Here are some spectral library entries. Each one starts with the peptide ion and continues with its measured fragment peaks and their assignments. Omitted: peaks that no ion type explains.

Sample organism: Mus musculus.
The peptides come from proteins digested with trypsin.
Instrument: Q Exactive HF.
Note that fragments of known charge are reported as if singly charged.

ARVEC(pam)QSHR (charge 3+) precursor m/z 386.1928
101.071	13	Q immonium
102.055	11	E immonium
110.072	18	H immonium
112.087	2	R-17 immonium
156.593	11	y2^2
157.108	2	y1-18
158.092	3	y1-17
175.119	54	y1
211.119	20	b2-17
225.098	8	SH internal
228.145	26	b2
255.625	2	y4-17^2
294.167	2	y2-18
295.152	2	y2-17
299.219	11	a3
303.111	2	C(pam)Q internal
312.178	28	y2
327.214	12	b3
381.199	2	y3-18
382.183	3	y3-17
399.210	87	y3
428.261	17	a4
456.256	100	b4
510.242	26	y4-17
527.268	11	y4
534.753	2	y8-17^2
559.267	3	RVEC(pam) internal
602.310	1	a5
630.302	12	b5
701.313	2	y5
758.359	4	b6
1156.561	9	parent
Assignment confidence: 0.90

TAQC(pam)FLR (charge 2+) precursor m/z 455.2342
101.072	96	Q immonium
120.082	33	F immonium
145.098	100	a2
155.082	4	b2-18
158.093	3	y1-17
173.093	30	b2
175.120	39	y1
200.104	12	AQ internal
288.204	19	y2
301.152	3	b3
322.123	2	C(pam)F internal
435.273	29	y3
609.320	81	y4
720.353	17	y5-17
737.379	86	y5
808.417	6	y6
Assignment confidence: 0.90